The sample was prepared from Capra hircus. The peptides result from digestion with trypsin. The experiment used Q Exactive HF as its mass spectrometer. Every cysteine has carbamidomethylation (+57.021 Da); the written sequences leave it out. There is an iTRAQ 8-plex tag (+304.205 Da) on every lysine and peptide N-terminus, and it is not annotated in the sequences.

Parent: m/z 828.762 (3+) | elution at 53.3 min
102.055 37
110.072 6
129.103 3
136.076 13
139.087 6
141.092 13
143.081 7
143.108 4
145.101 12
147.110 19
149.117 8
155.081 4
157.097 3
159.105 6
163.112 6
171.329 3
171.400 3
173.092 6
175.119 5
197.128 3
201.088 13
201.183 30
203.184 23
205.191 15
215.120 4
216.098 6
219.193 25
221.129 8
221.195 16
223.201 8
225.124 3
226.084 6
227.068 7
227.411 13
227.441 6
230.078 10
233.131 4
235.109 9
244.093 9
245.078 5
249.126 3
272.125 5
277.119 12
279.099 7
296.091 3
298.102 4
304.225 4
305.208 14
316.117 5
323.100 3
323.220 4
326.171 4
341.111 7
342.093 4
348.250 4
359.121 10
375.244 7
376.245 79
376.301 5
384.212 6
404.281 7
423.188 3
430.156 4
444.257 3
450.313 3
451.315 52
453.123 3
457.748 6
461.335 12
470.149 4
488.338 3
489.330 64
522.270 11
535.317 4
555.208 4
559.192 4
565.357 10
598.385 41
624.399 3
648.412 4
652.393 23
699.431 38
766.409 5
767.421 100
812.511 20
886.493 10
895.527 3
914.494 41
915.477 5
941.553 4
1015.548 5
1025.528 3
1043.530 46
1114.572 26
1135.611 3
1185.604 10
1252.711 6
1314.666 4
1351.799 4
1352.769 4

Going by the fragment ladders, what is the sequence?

A precursor at m/z 828.762 with charge 3+ means a neutral mass of 2483.264 Da.

y ions: C-terminus first, starting mass water plus a proton (19.018):
y1 451.315: +432.297 = K(+304.21)
y2 598.385: +147.070 = F
y3 699.431: +101.046 = T
y4 812.511: +113.080 = L/I
y5 941.553: +129.042 = E
MH+ - last y ion: 1542.72 = residues not identified by this step

b ladder, starting at 1.007 for a proton, read from the N-terminus:
b1 376.245: +375.238 = A with the terminal +304.21
b2 489.330: +113.085 = L/I
b3 652.393: +163.063 = Y
b4 767.421: +115.028 = D
b5 914.494: +147.073 = F
b6 1043.530: +129.036 = E
b7 1114.572: +71.042 = A
b8 1185.604: +71.032 = A
b9 1314.666: +129.062 = E

b 1314.666 plus y 941.553 differs from the neutral mass plus two protons by 229.06 = possibly D + N

Combined: ALYDFEAAE[gap 229.06]ELTFK. These steps give only the mass of each gap. Read L as L or I.

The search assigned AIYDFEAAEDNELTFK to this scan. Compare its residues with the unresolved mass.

Gap 229.06 -> DN (229.070)
Its calculated mass is 2483.268 Da, and the precursor gives 2483.264.

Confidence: 0.99
Fragment ions:
E immonium: 102.055
Y immonium: 136.076
int AA: 143.081
int EA-CO: 173.092
int EA: 201.088
int NE-CO: 216.098
int DN: 230.078
int NE: 244.093
int ED: 245.078
int EAA: 272.125
int FE: 277.119
int YD: 279.099
a1: 348.250
int EDN: 359.121
b1: 376.245
int AEDN: 430.156
y1: 451.315
a2: 461.335
b2: 489.330
int YDFE: 555.208
y2: 598.385
a3: 624.399
b3: 652.393
y3: 699.431
b4: 767.421
y4: 812.511
a5: 886.493
b5: 914.494
y5: 941.553
b6-H2O: 1025.528
b6: 1043.530
b7: 1114.572
b8: 1185.604
b9: 1314.666